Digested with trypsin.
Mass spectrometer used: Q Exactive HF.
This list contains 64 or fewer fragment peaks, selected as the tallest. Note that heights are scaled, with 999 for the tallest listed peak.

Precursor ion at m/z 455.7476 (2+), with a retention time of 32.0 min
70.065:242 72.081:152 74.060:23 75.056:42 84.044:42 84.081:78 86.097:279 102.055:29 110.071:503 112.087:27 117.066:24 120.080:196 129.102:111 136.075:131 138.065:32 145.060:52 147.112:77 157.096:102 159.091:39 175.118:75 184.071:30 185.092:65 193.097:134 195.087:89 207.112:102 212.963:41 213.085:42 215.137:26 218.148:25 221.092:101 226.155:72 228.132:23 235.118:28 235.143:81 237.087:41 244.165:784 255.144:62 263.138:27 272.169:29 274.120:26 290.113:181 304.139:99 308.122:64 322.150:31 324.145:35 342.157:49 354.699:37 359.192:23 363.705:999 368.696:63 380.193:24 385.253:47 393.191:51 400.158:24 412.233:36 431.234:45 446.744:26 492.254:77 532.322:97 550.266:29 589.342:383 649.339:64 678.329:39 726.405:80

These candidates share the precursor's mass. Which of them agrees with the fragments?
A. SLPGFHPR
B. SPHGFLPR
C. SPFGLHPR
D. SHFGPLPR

Selected: B, SPHGFLPR.

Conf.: 0.99
Ion assignments:
m/z 70.065: imm(P)
m/z 86.097: imm(L/I)
m/z 110.071: imm(H)
m/z 112.087: imm(R-NH3)
m/z 120.080: imm(F)
m/z 157.096: a2+
m/z 175.118: y1+
m/z 185.092: b2+
m/z 195.087: int. HG
m/z 235.118: int. PH
m/z 255.144: y2-NH3+
m/z 272.169: y2+
m/z 304.139: b3-H2O+
m/z 322.150: b3+
m/z 342.157: int. HGF
m/z 363.705: y6++
m/z 368.696: b7++
m/z 385.253: y3+
m/z 412.233: y7++
m/z 446.744: precursor-H2O++
m/z 532.322: y4+
m/z 589.342: y5+
m/z 649.339: int. PHGFLP
m/z 726.405: y6+